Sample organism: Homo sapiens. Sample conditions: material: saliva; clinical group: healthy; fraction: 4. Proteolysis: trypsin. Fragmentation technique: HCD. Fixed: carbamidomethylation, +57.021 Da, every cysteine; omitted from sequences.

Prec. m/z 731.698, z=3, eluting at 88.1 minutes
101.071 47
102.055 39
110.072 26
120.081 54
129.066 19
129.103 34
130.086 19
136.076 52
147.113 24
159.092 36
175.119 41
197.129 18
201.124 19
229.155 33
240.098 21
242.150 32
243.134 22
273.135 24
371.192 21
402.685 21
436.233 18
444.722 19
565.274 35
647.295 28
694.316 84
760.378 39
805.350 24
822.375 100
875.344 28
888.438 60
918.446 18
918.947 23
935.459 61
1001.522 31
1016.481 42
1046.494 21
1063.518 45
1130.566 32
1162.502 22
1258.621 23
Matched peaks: 101.071 [imm. Q], 102.055 [imm. E], 110.072 [imm. H], 120.081 [imm. F], 136.076 [imm. Y], 175.119 [y1+], 242.150 [int QL], 243.134 [int LE], 371.192 [int QLE], 402.685 [y6-H2O++], 436.233 [y3+], 444.722 [b7++], 565.274 [y4+], 647.295 [b5+], 694.316 [y5+], 760.378 [b6+], 805.350 [y6-NH3+], 822.375 [y6+], 888.438 [b7+], 935.459 [y7+], 1001.522 [b8+], 1046.494 [y8-NH3+], 1063.518 [y8+], 1130.566 [b9+], 1258.621 [b10+]
Proposed peptides:
1) YFHAQLQLEQLQEENFR (almost certain, 99%)
Mods: none
Calculated monoisotopic mass: 2192.0651 Da
Intensity explained: 72%
Species: Homo sapiens
Neutral mass: 2192.072 Da
Residues the ladder does not order: Y1-Q5, N15-F16